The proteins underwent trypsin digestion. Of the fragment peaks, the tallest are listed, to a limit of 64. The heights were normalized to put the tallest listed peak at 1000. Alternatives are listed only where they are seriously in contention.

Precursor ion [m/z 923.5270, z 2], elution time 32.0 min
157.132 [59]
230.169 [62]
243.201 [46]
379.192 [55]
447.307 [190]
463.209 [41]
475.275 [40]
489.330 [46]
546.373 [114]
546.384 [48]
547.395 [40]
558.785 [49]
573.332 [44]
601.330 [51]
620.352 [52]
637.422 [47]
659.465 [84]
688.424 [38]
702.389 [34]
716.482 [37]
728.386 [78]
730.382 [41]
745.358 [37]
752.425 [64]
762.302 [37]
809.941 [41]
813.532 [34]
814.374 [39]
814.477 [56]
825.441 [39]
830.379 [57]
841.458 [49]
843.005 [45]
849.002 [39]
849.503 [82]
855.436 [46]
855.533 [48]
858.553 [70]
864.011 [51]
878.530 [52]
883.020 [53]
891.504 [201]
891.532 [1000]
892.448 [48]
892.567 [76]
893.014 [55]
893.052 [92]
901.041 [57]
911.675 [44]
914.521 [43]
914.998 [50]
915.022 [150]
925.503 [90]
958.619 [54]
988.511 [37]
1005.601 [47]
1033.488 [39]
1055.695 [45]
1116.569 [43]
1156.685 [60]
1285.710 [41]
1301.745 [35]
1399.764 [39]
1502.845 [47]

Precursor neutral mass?
First m/z − 1.00728, then × 2: 1845.039 Da.

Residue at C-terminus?
Lysine [K].

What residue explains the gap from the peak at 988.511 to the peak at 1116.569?
Gap: 128.058 | Match: glutamine (Q) | Residue mass: 128.059

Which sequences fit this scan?
(tmt)-NQQQIM(ox)QAIVAK(tmt) (99%)

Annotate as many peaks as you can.
230.17 cleaved tag, 447.31 y2, 546.38 y3, 659.47 y4, 728.39 b4, 841.46 b5, 858.55 y6, 891.53 parent-CH4SO 2+, 914.52 parent-H2O 2+, 915.02 parent-NH3 2+, 988.51 b6, 1005.60 y7, 1116.57 b7, 1399.76 b10, 1502.85 y11

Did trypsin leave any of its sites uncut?
Zero missed sites.